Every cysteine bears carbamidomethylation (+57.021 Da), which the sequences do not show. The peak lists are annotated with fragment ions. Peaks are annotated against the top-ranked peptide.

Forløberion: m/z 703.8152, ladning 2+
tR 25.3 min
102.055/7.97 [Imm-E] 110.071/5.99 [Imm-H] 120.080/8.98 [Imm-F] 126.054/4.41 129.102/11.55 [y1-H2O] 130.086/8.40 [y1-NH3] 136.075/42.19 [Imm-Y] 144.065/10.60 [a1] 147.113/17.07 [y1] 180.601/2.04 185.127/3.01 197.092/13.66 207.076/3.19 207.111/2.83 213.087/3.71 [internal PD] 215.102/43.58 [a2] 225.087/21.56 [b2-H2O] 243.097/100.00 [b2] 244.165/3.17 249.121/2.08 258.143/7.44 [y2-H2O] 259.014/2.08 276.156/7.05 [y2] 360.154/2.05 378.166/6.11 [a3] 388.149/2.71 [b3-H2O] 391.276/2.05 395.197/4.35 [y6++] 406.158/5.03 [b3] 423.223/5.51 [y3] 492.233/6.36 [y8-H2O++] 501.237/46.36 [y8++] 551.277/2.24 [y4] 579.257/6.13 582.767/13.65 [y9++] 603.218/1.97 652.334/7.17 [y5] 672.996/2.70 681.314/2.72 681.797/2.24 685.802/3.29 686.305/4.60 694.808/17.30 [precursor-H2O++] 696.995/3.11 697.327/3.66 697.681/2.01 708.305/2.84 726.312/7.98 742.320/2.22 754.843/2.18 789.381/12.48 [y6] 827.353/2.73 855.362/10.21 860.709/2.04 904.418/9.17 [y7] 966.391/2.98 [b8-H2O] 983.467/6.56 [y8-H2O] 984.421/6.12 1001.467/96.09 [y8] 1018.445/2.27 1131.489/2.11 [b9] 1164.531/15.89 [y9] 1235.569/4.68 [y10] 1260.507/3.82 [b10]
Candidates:
  [+42.0106]-EAYPDHTQFEK [99%]
Modified residues: acetylation on the N-terminus | Elemental formula: C63H87N15O22 | Calculated mass: 1405.6150 Da | Precursor mass error: +0.6 ppm | Intensity explained: 84% | Taxon: Homo sapiens | Precursor neutral mass: 1405.616 Da

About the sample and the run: Sample from Homo sapiens. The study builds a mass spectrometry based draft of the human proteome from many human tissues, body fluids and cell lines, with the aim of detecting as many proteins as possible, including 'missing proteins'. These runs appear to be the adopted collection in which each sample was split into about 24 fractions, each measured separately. Proteolysis was carried out with trypsin. Method used for fragmentation: HCD.